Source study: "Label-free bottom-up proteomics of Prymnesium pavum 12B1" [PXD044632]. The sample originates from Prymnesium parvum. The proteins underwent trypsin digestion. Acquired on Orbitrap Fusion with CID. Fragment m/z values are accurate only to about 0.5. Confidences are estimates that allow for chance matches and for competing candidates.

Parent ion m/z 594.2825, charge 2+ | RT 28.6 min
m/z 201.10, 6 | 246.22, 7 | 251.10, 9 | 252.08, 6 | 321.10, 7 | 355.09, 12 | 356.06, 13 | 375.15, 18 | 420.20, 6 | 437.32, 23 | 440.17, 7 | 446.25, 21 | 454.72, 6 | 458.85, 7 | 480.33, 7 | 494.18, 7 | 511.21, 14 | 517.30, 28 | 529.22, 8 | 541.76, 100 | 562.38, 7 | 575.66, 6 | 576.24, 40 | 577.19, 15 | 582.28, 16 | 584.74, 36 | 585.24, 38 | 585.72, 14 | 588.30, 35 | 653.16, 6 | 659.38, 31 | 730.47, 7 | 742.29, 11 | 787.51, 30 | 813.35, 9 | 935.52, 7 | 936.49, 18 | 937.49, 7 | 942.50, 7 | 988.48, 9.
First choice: EAAEGAAAAAEAR
P(correct): 99%
PTMs: none | Chemical formula: C47H78N16O20 | Calculated mass: 1186.5578 Da | Bond coverage: 10 of 12 | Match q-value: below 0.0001 | Taxon: Prymnesium parvum | Neutral mass: 1186.550 Da | Residues whose order the peaks leave open: E1-A2, A12-R13
Fragment matches:
201.10 b2
246.22 y2
375.15 y3
440.17 b5-H2O
446.25 y4
458.85 y10^2
494.18 y11^2
511.21 b6-H2O
517.30 y5
529.22 b6
582.28 b7-H2O
585.24 parent-H2O^2
588.30 y6
653.16 b8-H2O
659.38 y7
730.47 y8
742.29 b9
787.51 y9
813.35 b10
942.50 b11